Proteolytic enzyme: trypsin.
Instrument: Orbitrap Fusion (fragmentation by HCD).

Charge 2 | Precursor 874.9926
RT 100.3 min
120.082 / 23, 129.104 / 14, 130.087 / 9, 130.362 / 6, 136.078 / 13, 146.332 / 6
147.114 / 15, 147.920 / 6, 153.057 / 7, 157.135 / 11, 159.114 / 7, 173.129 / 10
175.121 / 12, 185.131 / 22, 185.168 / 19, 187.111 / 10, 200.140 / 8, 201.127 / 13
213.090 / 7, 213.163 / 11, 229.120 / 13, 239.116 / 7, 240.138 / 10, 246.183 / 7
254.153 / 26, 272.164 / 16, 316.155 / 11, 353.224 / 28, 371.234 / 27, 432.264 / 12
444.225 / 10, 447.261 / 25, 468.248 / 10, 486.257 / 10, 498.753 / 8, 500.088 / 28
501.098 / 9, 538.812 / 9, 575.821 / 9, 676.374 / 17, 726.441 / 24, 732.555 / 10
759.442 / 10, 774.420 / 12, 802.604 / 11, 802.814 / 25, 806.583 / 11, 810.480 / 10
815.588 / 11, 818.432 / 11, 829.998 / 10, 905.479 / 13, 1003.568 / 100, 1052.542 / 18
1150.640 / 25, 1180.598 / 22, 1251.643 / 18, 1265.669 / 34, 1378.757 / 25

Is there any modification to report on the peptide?
None to report.

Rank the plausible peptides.
1) IASVIDFPFGAAITQAK: confident, 99%

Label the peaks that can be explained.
{"120.082": "immonium F", "129.104": "y1-H2O", "130.087": "y1-NH3", "147.114": "y1", "157.135": "a2", "159.114": "internal SV-CO", "185.131": "b2", "185.168": "internal VI-CO", "187.111": "internal SV", "200.140": "y2-H2O", "201.127": "y2-NH3", "213.163": "internal VI", "229.120": "internal ID", "254.153": "b3-H2O", "272.164": "b3", "353.224": "b4-H2O", "371.234": "b4", "447.261": "y4", "575.821": "y11^2", "759.442": "y8", "774.420": "y15-NH3^2", "1003.568": "y10", "1150.640": "y11", "1265.669": "y12", "1378.757": "y13"}